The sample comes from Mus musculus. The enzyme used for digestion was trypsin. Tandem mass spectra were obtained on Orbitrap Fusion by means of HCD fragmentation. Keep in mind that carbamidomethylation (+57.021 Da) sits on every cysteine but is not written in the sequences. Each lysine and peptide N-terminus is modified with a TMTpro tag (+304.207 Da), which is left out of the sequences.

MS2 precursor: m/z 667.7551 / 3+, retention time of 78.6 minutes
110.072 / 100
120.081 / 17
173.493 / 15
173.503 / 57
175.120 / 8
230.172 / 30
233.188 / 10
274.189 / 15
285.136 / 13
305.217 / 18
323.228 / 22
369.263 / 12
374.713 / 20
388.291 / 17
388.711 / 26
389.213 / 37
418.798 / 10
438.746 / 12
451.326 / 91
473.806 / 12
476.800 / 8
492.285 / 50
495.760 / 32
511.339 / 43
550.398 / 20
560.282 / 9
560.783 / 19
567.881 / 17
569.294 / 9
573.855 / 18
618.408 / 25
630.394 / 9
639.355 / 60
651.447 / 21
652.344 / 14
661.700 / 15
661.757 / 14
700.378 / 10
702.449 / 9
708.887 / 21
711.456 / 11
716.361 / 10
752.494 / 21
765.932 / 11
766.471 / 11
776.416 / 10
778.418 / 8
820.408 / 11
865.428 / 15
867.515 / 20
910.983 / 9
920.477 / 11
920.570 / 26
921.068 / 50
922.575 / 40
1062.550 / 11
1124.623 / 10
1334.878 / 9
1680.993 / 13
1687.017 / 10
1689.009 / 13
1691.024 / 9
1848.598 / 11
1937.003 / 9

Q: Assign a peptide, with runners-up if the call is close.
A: {"KVGQITVSEK": "99%"}

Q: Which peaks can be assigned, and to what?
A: [(451.33, "y1"), (766.47, "y4"), (867.52, "y5"), (369.26, "b1++"), (418.80, "b2++"), (511.34, "b4++"), (567.88, "b5++"), (618.41, "b6++"), (1334.88, "b7"), (711.46, "b8++"), (702.45, "b8-H2O++"), (661.76, "precursor-H2O+++"), (305.22, "intact tag")]